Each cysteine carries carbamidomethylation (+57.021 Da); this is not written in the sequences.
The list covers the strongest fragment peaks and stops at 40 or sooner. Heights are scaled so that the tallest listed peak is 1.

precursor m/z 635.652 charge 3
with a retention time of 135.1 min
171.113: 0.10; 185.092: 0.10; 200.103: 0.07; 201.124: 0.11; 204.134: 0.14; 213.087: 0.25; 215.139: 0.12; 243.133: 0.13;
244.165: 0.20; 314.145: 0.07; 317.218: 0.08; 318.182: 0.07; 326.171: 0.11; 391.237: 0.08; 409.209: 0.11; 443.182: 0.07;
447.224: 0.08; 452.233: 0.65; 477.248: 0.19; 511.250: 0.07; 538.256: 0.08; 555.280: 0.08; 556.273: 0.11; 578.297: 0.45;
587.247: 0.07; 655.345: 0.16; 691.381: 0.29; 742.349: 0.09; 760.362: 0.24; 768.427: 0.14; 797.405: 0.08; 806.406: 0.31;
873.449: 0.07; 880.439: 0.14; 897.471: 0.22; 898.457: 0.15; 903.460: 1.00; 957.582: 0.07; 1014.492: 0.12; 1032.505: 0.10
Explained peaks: y2 at 204.134; y3 at 317.218; y4 at 477.248; y5 at 578.297; y6 at 691.381; y7 at 806.406; y8 at 903.460; y8^2+ at 452.233; y9 at 1032.505; b4 at 314.145; b6 at 556.273; b8 at 760.362; b9 at 873.449; y9-H2O at 1014.492; b6-H2O at 538.256; b8-H2O at 742.349; int. GI at 171.113; int. PD-CO at 185.092; int. AQ at 200.103; int. PD at 213.087; int. IT at 215.139; int. EL at 243.133; int. LFG at 318.182; int. PDI at 326.171; int. ELFG at 447.224; int. PDITC at 587.247
Matches: {"GGAQELFGIEPDITCLGK": "very high, 99%"}
PTMs: only the fixed ones; Matched intensity: 75%; Cleavages seen: 11 of 17; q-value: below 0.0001; Source protein: Glutamate-1-semialdehyde 2,1-aminomutase (hemL, O66998); Protein positions: 247-264; Observed mass: 1903.934 Da

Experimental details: The sample was taken from Aquifex aeolicus. The peptides result from digestion with trypsin. Instrument and fragmentation method: Q Exactive, HCD.